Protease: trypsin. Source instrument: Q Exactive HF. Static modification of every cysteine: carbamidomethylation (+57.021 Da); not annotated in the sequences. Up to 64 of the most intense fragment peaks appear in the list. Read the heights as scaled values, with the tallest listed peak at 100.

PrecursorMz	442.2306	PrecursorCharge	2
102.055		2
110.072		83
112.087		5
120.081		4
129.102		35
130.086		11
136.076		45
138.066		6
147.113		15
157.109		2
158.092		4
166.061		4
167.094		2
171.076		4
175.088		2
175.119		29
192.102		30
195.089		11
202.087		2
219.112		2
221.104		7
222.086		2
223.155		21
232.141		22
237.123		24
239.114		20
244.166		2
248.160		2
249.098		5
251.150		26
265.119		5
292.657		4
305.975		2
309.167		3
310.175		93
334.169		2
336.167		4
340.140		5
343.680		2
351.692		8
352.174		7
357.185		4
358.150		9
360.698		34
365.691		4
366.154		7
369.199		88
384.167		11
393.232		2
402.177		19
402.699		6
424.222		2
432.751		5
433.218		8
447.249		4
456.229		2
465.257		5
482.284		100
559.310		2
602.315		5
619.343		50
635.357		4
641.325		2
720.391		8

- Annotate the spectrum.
  110.07 immonium H; 112.09 immonium R-NH3; 136.08 immonium Y; 157.11 y1-H2O; 158.09 y1-NH3; 167.09 int HG-CO; 175.12 y1; 195.09 int HG; 221.10 int TH-H2O; 223.16 int HL-CO; 232.14 y2; 237.12 a2; 239.11 int TH; 251.15 int HL; 265.12 b2; 310.18 y5 2+; 351.69 y6-H2O 2+; 352.17 y3-NH3; 360.70 y6 2+; 369.20 y3; 384.17 b3-H2O; 402.18 b3; 465.26 y4-NH3; 482.28 y4; 602.32 y5-NH3; 619.34 y5; 720.39 y6

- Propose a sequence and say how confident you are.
  YTHLHGR
ID confidence: secure, 99%
Other contenders: none

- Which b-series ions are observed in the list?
  b2 and b3.

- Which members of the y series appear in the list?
  y1, y2, y3, y4, y5 and y6.